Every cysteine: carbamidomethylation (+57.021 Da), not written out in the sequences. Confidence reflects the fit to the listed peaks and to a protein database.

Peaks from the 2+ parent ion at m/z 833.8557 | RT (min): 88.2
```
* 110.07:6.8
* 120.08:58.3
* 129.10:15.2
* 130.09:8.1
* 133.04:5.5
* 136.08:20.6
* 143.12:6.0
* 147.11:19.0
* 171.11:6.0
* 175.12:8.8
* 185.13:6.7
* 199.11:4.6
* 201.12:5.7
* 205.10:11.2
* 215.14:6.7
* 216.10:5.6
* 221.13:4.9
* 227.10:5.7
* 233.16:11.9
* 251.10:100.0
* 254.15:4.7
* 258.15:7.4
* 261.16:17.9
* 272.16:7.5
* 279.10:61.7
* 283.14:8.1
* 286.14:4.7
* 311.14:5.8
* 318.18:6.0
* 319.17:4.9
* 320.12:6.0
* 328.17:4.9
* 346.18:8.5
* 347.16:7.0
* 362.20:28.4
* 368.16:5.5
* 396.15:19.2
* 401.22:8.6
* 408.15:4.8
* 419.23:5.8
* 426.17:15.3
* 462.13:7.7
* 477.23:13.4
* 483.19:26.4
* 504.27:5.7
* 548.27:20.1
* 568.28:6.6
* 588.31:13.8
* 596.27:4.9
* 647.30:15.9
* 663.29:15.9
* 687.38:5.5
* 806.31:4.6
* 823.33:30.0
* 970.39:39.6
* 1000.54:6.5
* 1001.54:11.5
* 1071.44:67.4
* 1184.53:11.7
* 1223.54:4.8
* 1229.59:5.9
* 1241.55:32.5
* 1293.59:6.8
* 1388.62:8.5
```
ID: DYFGLTFCDADSQK - almost certain, 99%
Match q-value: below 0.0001
Residues whose order the peaks leave open: D1-Y2, S12-Q13
Annotated peaks:
m/z 147.11: y1
m/z 362.20: y3
m/z 477.23: y4
m/z 548.27: y5
m/z 663.29: y6
m/z 823.33: y7
m/z 970.39: y8
m/z 1071.44: y9
m/z 1184.53: y10
m/z 1241.55: y11
m/z 1388.62: y12
m/z 279.10: b2
m/z 426.17: b3
m/z 483.19: b4
m/z 596.27: b5
m/z 129.10: y1-H2O
m/z 130.09: y1-NH3
m/z 258.15: y2-NH3
m/z 806.31: y7-NH3
m/z 1223.54: y11-H2O
m/z 408.15: b3-H2O
m/z 251.10: a2
m/z 143.12: int. GL-CO
m/z 171.11: int. GL
m/z 205.10: int. FG
m/z 215.14: int. LT
m/z 216.10: int. SQ
m/z 254.15: int. GLT-H2O
m/z 272.16: int. GLT
m/z 283.14: int. YF-CO
m/z 311.14: int. YF
m/z 318.18: int. FGL
m/z 368.16: int. YFG
m/z 419.23: int. FGLT
m/z 462.13: int. CDAD
m/z 120.08: Imm-F
m/z 133.04: Imm-C(cam)
m/z 136.08: Imm-Y

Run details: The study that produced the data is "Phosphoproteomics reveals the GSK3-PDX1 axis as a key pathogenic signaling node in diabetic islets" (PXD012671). Species in the dataset: Homo sapiens and Mus musculus. Experimental condition: material: pancreatic islets. The peptides result from digestion with trypsin. The spectra come from Q Exactive, and fragmentation was by HCD.